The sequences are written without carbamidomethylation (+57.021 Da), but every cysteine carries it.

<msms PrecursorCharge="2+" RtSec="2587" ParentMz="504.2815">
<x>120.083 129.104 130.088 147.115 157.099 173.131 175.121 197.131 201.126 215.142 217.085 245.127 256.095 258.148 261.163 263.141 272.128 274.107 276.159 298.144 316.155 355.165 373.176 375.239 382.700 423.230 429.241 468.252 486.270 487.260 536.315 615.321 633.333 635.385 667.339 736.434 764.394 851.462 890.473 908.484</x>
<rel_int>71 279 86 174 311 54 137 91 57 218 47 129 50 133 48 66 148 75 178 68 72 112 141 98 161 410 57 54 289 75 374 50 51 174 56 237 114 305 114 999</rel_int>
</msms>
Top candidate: VGDTVLFEK
Probability: 0.99
Modifications: none; Molecular formula: C46H74N10O15; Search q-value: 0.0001; From protein: Co-chaperonin GroES (groES, A0AAW9JQ77); Location: 60-68; Observed mass: 1006.548 Da
Annotation: 120.083 (imm. F) | 129.104 (a2) | 130.088 (y1-NH3) | 147.115 (y1) | 157.099 (b2) | 173.131 (int. TV-CO) | 201.126 (int. TV) | 217.085 (int. DT) | 256.095 (int. GDT-H2O) | 258.148 (y2-H2O) | 261.163 (int. LF) | 272.128 (b3) | 274.107 (int. GDT) | 276.159 (y2) | 298.144 (int. DTV-H2O) | 316.155 (int. DTV) | 355.165 (b4-H2O) | 373.176 (b4) | 423.230 (y3) | 429.241 (int. DTVL) | 536.315 (y4) | 635.385 (y5) | 736.434 (y6) | 851.462 (y7) | 890.473 (y8-H2O) | 908.484 (y8)

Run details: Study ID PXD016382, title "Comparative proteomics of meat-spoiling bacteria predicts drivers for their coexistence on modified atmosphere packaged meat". Recorded for this sample: material: bacterial cells; medium: meat simulation medium; time: exponential growth phase. Protease used: trypsin. Fragment spectra were generated by HCD and measured on Q Exactive HF-X.